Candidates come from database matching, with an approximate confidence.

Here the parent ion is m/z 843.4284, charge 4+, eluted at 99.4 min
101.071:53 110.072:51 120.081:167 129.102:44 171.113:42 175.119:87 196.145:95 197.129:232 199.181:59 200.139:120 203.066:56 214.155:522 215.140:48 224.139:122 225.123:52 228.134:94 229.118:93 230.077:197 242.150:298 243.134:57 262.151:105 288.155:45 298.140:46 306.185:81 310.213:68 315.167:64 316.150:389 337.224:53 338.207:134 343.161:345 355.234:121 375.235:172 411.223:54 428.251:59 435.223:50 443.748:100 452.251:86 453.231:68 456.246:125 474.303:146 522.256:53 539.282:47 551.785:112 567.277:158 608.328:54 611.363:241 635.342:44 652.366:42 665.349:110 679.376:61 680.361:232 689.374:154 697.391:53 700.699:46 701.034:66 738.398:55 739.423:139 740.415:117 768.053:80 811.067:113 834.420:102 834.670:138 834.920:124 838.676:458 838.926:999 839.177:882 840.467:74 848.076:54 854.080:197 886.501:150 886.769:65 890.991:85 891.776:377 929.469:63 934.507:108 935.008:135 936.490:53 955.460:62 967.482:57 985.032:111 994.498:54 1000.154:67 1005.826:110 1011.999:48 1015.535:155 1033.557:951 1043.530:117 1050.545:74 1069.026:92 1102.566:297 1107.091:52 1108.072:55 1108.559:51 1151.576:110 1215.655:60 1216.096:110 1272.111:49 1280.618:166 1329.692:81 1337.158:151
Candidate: QLIDNILEESDIDRDGTINLSEFQHVISR at M+1 (0.90)
PTMs: none
Formula: C144H233N41O52
Share of listed intensity explained: 76%
Backbone bonds with an ion: 21 of 28
Source protein: Calcium and integrin-binding protein 1 (CIB1, Q99828)
Observed mass: 3369.684 Da (M+1 peak)
Stretches of unproven order: Q1-L2, S10-D11, I12-D13, R14-I18
Assignments:
y1 +R 175.119
y2 +S 262.151
y3 +I 375.235
y4 +V 474.303
y5 +H 611.363
y5++ 306.185
y6 +Q 739.423
y7++ +F 443.748
y8 +E 1015.535
y9 +S 1102.566
y9++ 551.785
y10 +L 1215.655
y10++ 608.328
y11 +N 1329.692
y11++ 665.349
y16++ 936.490
y18++ +ID 1050.545
y18+++ 700.699
y20++ +SD 1151.576
y20+++ 768.053
y21++ +E 1216.096
y21+++ 811.067
y22++ +E 1280.618
y22+++ 854.080
y23++ +L 1337.158
y23+++ 891.776
y24+++ +I 929.469
y25+++ +N 967.482
y26+++ +D 1005.826
y27+++ +I 1043.530
b2 +QL 242.150
b3 +I 355.234
b6 +DNI 697.391
y22-NH3++ 1272.111
b2-H2O 224.139
b2-NH3 225.123
b3-H2O 337.224
b3-NH3 338.207
b4-H2O 452.251
b4-NH3 453.231
b5-NH3 567.277
b6-H2O 679.376
b6-NH3 680.361
b17-H2O++ 955.460
b18-H2O++ 1011.999
b19-H2O++ 1069.026
a1 101.071
a2 214.155
precursor-H2O++++ 838.676
precursor-NH3++++ 838.926
int. TI-H2O 197.129
int. NI-CO 200.139
int. SD 203.066
int. TI 215.140
int. NI 228.134
int. ID 229.118
int. DN 230.077
int. LE 243.134
int. SDI-H2O 298.140
int. NLS 315.167
int. SDI 316.150
int. IDN 343.161
int. INLS 428.251
int. LIDN 456.246
H immonium 110.072
F immonium 120.081
y18+++ isotope 701.034
precursor-NH3++++ isotope 839.177

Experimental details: The biological source of the sample is Homo sapiens. Protease for the digest: trypsin. Fragmentation: HCD.